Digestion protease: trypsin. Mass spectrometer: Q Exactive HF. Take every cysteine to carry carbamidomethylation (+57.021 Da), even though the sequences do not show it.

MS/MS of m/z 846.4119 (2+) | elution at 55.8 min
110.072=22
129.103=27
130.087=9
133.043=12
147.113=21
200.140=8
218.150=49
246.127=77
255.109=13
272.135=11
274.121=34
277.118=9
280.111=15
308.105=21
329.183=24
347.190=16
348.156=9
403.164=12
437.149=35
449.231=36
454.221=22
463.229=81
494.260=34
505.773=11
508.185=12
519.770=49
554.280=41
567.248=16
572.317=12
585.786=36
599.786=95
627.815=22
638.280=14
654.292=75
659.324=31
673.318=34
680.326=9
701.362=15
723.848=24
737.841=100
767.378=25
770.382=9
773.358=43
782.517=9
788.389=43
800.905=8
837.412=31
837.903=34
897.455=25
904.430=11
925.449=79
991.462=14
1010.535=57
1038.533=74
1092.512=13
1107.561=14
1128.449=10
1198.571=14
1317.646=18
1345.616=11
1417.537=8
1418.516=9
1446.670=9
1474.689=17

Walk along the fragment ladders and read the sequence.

From precursor m/z 846.4119 and charge 2+, the neutral mass comes to 1690.809 Da.

y ladder from the C-terminus, baseline water + proton = 19.018:
y1 147.113: +128.095 = K
y2 218.150: +71.037 = A
y3 347.190: +129.040 = E
y4 494.260: +147.070 = F
y5 654.292: +160.032 = C(+57.02)
y6 767.378: +113.086 = L/I
y7 904.430: +137.052 = H
y8 991.462: +87.032 = S
y9 1092.512: +101.050 = T
MH+ minus the last y ion: 599.30 = residues left unassigned

In the b series, reading runs from the N-terminus and begins at a proton (1.007):
b2 272.135: +271.128 = a gap consistent with D + R
b? 701.362: +429.227 = residues left unassigned
b? 788.389: +87.027 = S
b? 925.449: +137.060 = H
b? 1038.533: +113.084 = L/I
b? 1198.571: +160.038 = C(+57.02)
b? 1474.689: +276.118 = a gap consistent with E + F
Delta (MH+ - H2O - last b): 199.12 = a gap consistent with A + K

Joining the ladders at b 272.135 and y 1092.512: 328.18 = residues left unassigned

Reading, N- to C-terminus: [271.128 Da][328.18 Da]TSHLCFEAK (unresolved stretches are given as masses). L is written for L/I.

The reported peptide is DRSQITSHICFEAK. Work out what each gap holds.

DR accounts for the 271.128 gap (calc. 271.128).
SQI accounts for the 328.18 gap (calc. 328.175).
Total: 1690.810 Da calculated, 1690.809 Da from the precursor.

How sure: near certain
Fragment matches: immonium H (110.07), y1-H2O (129.10), y1-NH3 (130.09), immonium C(cam) (133.04), y1 (147.11), y2-H2O (200.14), y2 (218.15), internal-IC-CO (246.13), b2-NH3 (255.11), b2 (272.14), internal-IC (274.12), internal-FE (277.12), internal-CF-CO (280.11), internal-CF (308.11), y3-H2O (329.18), y3 (347.19), internal-FEA (348.16), internal-CFE (437.15), b8-H2O^2+ (454.22), b8^2+ (463.23), y4 (494.26), internal-CFEA (508.19), b9^2+ (519.77), b10^2+ (599.79), y5 (654.29), b11^2+ (673.32), b6 (701.36), b12^2+ (737.84), y6 (767.38), b7-H2O (770.38), b13^2+ (773.36), b7 (788.39), precursor-H2O^2+ (837.41), precursor-NH3^2+ (837.90), a8 (897.46), y7 (904.43), b8 (925.45), y8 (991.46), a9 (1010.54), b9 (1038.53), y9 (1092.51), b10 (1198.57), b11 (1345.62), b12 (1474.69)